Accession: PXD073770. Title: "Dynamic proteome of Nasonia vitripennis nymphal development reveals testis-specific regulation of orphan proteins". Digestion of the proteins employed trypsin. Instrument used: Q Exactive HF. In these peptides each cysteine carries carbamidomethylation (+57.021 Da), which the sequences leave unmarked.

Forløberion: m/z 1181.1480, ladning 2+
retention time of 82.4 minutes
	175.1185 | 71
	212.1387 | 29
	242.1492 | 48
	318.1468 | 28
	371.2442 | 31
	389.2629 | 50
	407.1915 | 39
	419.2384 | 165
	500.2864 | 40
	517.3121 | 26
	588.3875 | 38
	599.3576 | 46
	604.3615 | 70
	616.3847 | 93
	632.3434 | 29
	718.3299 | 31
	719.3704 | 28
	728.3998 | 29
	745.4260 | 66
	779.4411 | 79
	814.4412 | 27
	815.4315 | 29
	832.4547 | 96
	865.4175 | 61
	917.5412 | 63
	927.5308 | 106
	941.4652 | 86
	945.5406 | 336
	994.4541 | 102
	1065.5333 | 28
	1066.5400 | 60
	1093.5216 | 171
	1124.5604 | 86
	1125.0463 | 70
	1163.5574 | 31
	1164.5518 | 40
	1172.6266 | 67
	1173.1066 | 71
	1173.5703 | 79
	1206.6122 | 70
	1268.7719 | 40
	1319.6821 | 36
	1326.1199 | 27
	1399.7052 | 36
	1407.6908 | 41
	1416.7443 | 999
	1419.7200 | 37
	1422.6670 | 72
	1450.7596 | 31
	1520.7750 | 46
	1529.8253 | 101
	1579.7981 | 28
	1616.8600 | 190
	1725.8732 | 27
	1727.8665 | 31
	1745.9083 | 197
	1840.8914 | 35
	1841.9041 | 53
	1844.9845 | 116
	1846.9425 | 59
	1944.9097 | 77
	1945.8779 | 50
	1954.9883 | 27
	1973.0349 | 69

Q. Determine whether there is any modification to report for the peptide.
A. Modifications to report: none.

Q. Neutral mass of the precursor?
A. The m/z less the proton mass (1.00728), all multiplied by 2, is 2360.281 Da.

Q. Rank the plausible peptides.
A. KFIQVESLPLIVEFNQETAR
Estimated confidence: very high, 99%
Could also be: n/a

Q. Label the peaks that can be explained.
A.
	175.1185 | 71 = y1
	212.1387 | 29 = ?
	242.1492 | 48 = int. IQ
	318.1468 | 28 = ?
	371.2442 | 31 = b3-H2O
	389.2629 | 50 = ?
	407.1915 | 39 = ?
	419.2384 | 165 = ?
	500.2864 | 40 = b4-NH3
	517.3121 | 26 = b4
	588.3875 | 38 = a5
	599.3576 | 46 = b5-NH3
	604.3615 | 70 = ?
	616.3847 | 93 = b5
	632.3434 | 29 = ?
	718.3299 | 31 = ?
	719.3704 | 28 = ?
	728.3998 | 29 = b6-NH3
	745.4260 | 66 = b6
	779.4411 | 79 = ?
	814.4412 | 27 = b7-H2O
	815.4315 | 29 = b7-NH3
	832.4547 | 96 = b7
	865.4175 | 61 = y7
	917.5412 | 63 = a8
	927.5308 | 106 = b8-H2O
	941.4652 | 86 = ?
	945.5406 | 336 = b8
	994.4541 | 102 = y8
	1065.5333 | 28 = ?
	1066.5400 | 60 = ?
	1093.5216 | 171 = y9
	1124.5604 | 86 = ?
	1125.0463 | 70 = ?
	1163.5574 | 31 = ?
	1164.5518 | 40 = ?
	1172.6266 | 67 = precursor-NH3(2+)
	1173.1066 | 71 = ?
	1173.5703 | 79 = ?
	1206.6122 | 70 = y10
	1268.7719 | 40 = b11
	1319.6821 | 36 = y11
	1326.1199 | 27 = ?
	1399.7052 | 36 = y12-NH3
	1407.6908 | 41 = ?
	1416.7443 | 999 = y12
	1419.7200 | 37 = ?
	1422.6670 | 72 = ?
	1450.7596 | 31 = ?
	1520.7750 | 46 = ?
	1529.8253 | 101 = y13
	1579.7981 | 28 = ?
	1616.8600 | 190 = y14
	1725.8732 | 27 = ?
	1727.8665 | 31 = ?
	1745.9083 | 197 = y15
	1840.8914 | 35 = ?
	1841.9041 | 53 = ?
	1844.9845 | 116 = y16
	1846.9425 | 59 = ?
	1944.9097 | 77 = ?
	1945.8779 | 50 = ?
	1954.9883 | 27 = ?
	1973.0349 | 69 = y17

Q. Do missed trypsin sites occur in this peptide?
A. Missed cleavages: 1; C-terminal to K1.

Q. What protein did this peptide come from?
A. Protein disulfide-isomerase (100121753, A0A7M7G6G1), residues 226 to 245.

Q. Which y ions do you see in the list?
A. y1, y7, y8, y9, y10, y11, y12, y13, y14, y15, y16 and y17.